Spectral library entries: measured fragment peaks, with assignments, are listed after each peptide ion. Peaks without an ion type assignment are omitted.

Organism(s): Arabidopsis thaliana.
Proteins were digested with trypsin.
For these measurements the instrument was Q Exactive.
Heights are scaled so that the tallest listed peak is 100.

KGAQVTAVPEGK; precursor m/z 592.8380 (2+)
mass=129.103;height=41 "y1-H2O"
mass=130.087;height=10 "y1-NH3"
mass=147.113;height=15 "y1"
mass=169.098;height=4 "b2-NH3"
mass=186.125;height=15 "b2"
mass=187.109;height=5 "y2-NH3"
mass=199.109;height=8 "int. PE-CO"
mass=200.104;height=2 "int. AQ"
mass=201.124;height=2 "int. VT"
mass=204.135;height=65 "y2"
mass=227.103;height=10 "int. PE"
mass=257.126;height=5 "int. GAQ"
mass=257.163;height=7 "b3"
mass=284.127;height=10 "int. PEG"
mass=315.168;height=11 "y3-H2O"
mass=333.178;height=8 "y3"
mass=356.194;height=3 "int. GAQV"
mass=368.192;height=6 "b4-NH3"
mass=412.220;height=13 "y4-H2O"
mass=430.231;height=100 "y4"
mass=456.296;height=7 "a5"
mass=467.266;height=5 "b5-NH3"
mass=484.291;height=10 "b5"
mass=529.301;height=13 "y5"
mass=567.329;height=3 "b6-H2O"
mass=584.332;height=5 "precursor-NH3 2+"
mass=600.341;height=5 "y6"
mass=638.370;height=2 "b7-H2O"
mass=656.376;height=19 "b7"
mass=701.386;height=15 "y7"
mass=727.452;height=10 "a8"
mass=737.435;height=6 "b8-H2O"
mass=738.422;height=8 "b8-NH3"
mass=755.444;height=52 "b8"
mass=800.453;height=8 "y8"
mass=928.519;height=2 "y9"
mass=981.542;height=12 "b10"
mass=999.558;height=3 "y10"
mass=1056.575;height=9 "y11"
Probability correct: 0.99

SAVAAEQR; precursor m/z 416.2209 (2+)
mass=131.082;height=35 "a2"
mass=143.082;height=3 "int. AA"
mass=143.119;height=14 "int. AV-CO"
mass=158.093;height=7 "y1-NH3"
mass=159.077;height=34 "b2"
mass=171.113;height=11 "int. AV"
mass=175.120;height=27 "y1"
mass=230.151;height=4 "a3"
mass=240.135;height=3 "b3-H2O"
mass=242.153;height=4 "int. AVA"
mass=258.146;height=17 "b3"
mass=286.151;height=8 "y2-NH3"
mass=303.179;height=31 "y2"
mass=432.222;height=10 "y3"
mass=503.259;height=44 "y4"
mass=557.271;height=4 "y5-NH3"
mass=574.297;height=100 "y5"
mass=656.339;height=2 "y6-NH3"
mass=673.366;height=38 "y6"
Probability correct: 0.99

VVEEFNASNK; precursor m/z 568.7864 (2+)
mass=120.082;height=20 "imm F"
mass=129.103;height=33 "y1-H2O"
mass=130.087;height=9 "y1-NH3"
mass=147.114;height=13 "y1"
mass=171.150;height=100 "a2"
mass=186.088;height=4 "int. NA"
mass=199.145;height=32 "b2"
mass=201.125;height=12 "int. VE-CO"
mass=229.120;height=8 "int. VE"
mass=231.098;height=4 "int. EE-CO"
mass=241.083;height=4 "int. EE-H2O"
mass=259.092;height=6 "int. EE"
mass=261.158;height=12 "y2"
mass=262.120;height=7 "int. FN"
mass=277.119;height=4 "int. EF"
mass=348.190;height=19 "y3"
mass=419.227;height=16 "y4"
mass=516.245;height=6 "y5-NH3"
mass=533.272;height=16 "y5"
mass=663.314;height=4 "y6-NH3"
mass=680.341;height=23 "y6"
mass=791.373;height=4 "y7-H2O"
mass=809.385;height=21 "y7"
mass=920.415;height=13 "y8-H2O"
mass=938.428;height=60 "y8"
mass=1037.494;height=11 "y9"
Probability correct: 0.99

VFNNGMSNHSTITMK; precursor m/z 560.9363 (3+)
mass=120.082;height=100 "imm F"
mass=129.103;height=16 "y1-H2O"
mass=130.087;height=12 "y1-NH3"
mass=147.113;height=26 "y1"
mass=187.145;height=14 "int. TI-CO"
mass=215.139;height=5 "int. TI"
mass=219.151;height=58 "a2"
mass=229.093;height=13 "int. NN"
mass=247.145;height=15 "b2"
mass=262.120;height=7 "int. FN"
mass=278.154;height=12 "y2"
mass=286.116;height=6 "int. NNG"
mass=379.203;height=13 "y3"
mass=500.746;height=3 "y9-H2O 2+"
mass=603.790;height=6 "y11 2+"
mass=660.806;height=4 "y12 2+"
mass=661.308;height=4 "y12 2+ M+1"
mass=680.369;height=12 "y6"
mass=709.313;height=14 "y13-NH3 2+"
mass=717.831;height=7 "y13 2+"
mass=791.367;height=5 "y14 2+"
mass=817.419;height=5 "y7"
mass=1018.491;height=15 "y9"
mass=1206.567;height=5 "y11"
Probability correct: 0.99

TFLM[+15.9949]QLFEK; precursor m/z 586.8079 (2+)
mass=120.082;height=38 "imm F"
mass=129.103;height=11 "y1-H2O"
mass=130.087;height=8 "y1-NH3"
mass=147.114;height=11 "y1"
mass=221.130;height=100 "a2"
mass=231.114;height=1 "b2-H2O"
mass=233.166;height=9 "int. FL-CO"
mass=242.151;height=2 "int. QL"
mass=249.125;height=29 "b2"
mass=258.145;height=6 "y2-H2O"
mass=261.128;height=4 "int. LM[+15.9949]"
mass=261.160;height=3 "int. FL"
mass=276.102;height=5 "int. M[+15.9949]Q"
mass=276.157;height=5 "y2"
mass=277.120;height=2 "int. FE"
mass=344.200;height=1 "b3-H2O"
mass=362.209;height=4 "b3"
mass=389.185;height=12 "int. LM[+15.9949]Q"
mass=423.226;height=15 "y3"
mass=430.751;height=2 "y7-CH4SO 2+"
mass=462.748;height=2 "y7 2+"
mass=502.272;height=4 "int. LM[+15.9949]QL"
mass=536.317;height=9 "y4"
mass=646.357;height=4 "y5-H2O"
mass=647.348;height=9 "y5-NH3"
mass=664.372;height=10 "y5"
mass=747.407;height=17 "y6-CH4SO"
mass=811.408;height=19 "y6"
mass=860.492;height=30 "y7-CH4SO"
mass=907.462;height=3 "y7-NH3"
mass=924.494;height=22 "y7"
Probability correct: 0.99